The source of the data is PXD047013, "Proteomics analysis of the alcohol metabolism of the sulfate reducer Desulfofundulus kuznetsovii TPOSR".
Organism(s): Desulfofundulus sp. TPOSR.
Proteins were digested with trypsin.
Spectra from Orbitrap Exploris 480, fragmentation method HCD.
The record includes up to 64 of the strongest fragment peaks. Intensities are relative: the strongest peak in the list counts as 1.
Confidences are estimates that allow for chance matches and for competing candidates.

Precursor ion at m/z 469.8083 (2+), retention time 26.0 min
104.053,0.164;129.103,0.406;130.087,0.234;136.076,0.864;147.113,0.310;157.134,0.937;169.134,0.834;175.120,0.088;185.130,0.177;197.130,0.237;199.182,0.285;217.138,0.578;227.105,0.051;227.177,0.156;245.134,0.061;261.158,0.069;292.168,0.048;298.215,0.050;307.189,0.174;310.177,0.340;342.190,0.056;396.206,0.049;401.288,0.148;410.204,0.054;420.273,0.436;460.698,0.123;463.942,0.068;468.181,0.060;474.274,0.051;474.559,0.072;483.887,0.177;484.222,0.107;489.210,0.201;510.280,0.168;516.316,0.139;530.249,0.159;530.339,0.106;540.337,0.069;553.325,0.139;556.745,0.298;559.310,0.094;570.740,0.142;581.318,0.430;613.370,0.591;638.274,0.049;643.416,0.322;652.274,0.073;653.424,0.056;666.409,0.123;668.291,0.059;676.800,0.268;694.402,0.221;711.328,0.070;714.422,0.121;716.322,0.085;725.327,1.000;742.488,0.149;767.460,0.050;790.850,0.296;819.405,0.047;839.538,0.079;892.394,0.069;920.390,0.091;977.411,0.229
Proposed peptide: VPVLGVINK
Confidence: 99%
Also possible: none in contention
Modified residues: none
Formula: C44H79N11O11
Calculated mass: 937.5961 Da
Precursor mass error: +6.4 ppm
Protein: Iron-only hydrogenase maturation protein HydF (SAMN02745219_01261, A0A1M6ENH9)
Order taken from the database: G5-I7
Assignments: y1 (147.113), y2 (261.158), y5 (530.339), y6 (643.416), y7 (742.488), y8 (839.538), y8(2+) (420.273), b2 (197.130), y1-18 (129.103), y1-17 (130.087), a2 (169.134)
Probable second peptide in the scan: RQGPAALTPDLLR [z=3] - y1 (175.120), b3 (342.190), y3 (401.288), b5 (510.280), y4 (516.316), b6 (581.318), y5 (613.370), b7 (694.402), y6 (714.422)